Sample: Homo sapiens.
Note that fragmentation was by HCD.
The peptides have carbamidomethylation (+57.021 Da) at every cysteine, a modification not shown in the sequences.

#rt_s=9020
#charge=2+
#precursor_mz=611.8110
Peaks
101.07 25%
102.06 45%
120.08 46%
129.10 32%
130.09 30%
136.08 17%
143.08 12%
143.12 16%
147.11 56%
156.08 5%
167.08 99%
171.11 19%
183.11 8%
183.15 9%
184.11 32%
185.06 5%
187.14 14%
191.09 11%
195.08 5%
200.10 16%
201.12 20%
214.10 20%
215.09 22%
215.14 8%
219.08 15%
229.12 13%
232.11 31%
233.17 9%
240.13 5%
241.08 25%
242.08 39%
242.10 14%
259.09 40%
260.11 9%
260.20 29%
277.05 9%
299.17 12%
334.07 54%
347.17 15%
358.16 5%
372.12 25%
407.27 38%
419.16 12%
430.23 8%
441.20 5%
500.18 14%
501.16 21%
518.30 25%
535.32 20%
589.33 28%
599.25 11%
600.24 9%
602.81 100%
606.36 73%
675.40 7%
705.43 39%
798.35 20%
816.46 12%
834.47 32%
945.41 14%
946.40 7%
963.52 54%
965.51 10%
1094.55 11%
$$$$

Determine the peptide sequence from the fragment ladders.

The neutral mass calculated from the precursor m/z 611.8110 and charge 2+ is 1221.607 Da.

Beginning at water plus a proton (19.018), read the y ions from the C-terminus:
y1 147.11: +128.09 = K
y2 260.20: +113.09 = L/I
y3 407.27: +147.07 = F
y4 535.32: +128.05 = Q
y5 606.36: +71.04 = A
y6 705.43: +99.07 = V
y7 834.47: +129.04 = possibly E
y8 963.52: +129.05 = E
y9 1094.55: +131.03 = M
Spacing between the final y ion and MH+: 128.06 = Q

So far the sequence reads QME<129.04>VAQFLK, with masses in place of the unread parts. L stands for leucine or isoleucine, which have the same mass.

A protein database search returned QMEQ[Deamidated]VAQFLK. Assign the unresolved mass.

Gap 129.04 -> Q[Deamidated] (129.043)
The whole peptide comes to 1221.606 Da, against 1221.607 measured.

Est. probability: 99%
Fragment assignments: 101.07 [a1] | 102.06 [immonium E] | 120.08 [immonium F] | 129.10 [y1-H2O] | 130.09 [y1-NH3] | 143.12 [internal VA-CO] | 147.11 [y1] | 171.11 [internal VA] | 200.10 [internal AQ] | 201.12 [internal Q[Deamidated]V-CO] | 229.12 [internal Q[Deamidated]V] | 232.11 [a2] | 241.08 [internal EQ[Deamidated]-H2O] | 242.10 [b2-H2O] | 259.09 [internal EQ[Deamidated]] | 260.11 [b2] | 260.20 [y2] | 299.17 [internal VAQ] | 347.17 [internal AQF] | 358.16 [internal EQ[Deamidated]V] | 372.12 [b3-NH3] | 407.27 [y3] | 500.18 [b4-H2O] | 501.16 [b4-NH3] | 518.30 [y4-NH3] | 535.32 [y4] | 589.33 [y5-NH3] | 599.25 [b5-H2O] | 600.24 [b5-NH3] | 602.81 [precursor-H2O++] | 606.36 [y5] | 705.43 [y6] | 798.35 [b7-H2O] | 834.47 [y7] | 945.41 [b8-H2O] | 946.40 [b8-NH3] | 963.52 [y8] | 1094.55 [y9]